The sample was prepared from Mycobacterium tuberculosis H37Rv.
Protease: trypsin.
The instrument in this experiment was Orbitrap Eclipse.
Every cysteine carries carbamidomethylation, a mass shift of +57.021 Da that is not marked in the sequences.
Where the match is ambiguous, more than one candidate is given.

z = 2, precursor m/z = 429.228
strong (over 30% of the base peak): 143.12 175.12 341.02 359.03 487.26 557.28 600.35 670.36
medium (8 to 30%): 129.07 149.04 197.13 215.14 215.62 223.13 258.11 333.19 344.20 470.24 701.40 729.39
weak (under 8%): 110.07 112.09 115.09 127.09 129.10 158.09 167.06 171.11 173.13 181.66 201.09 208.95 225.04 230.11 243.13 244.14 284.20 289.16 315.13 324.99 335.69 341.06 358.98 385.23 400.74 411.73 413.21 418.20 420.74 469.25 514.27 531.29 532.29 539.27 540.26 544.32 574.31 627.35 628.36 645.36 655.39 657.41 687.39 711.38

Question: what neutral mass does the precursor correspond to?
(m/z − 1.00728) × 2 = 856.441 Da.

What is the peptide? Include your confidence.
GAEIGPGTR, near certain

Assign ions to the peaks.
imm R-NH3 at 112.09, b2 at 129.07, y1-NH3 at 158.09, y1 at 175.12, y4^2+ at 215.62, a3 at 230.11, y5^2+ at 244.14, b3 at 258.11, y3 at 333.19, y4-NH3 at 413.21, y5-H2O at 469.25, y5-NH3 at 470.24, y5 at 487.26, y6 at 600.35, y7-H2O at 711.38, y7 at 729.39

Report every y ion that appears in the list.
y1, y3, y4, y5, y6 and y7.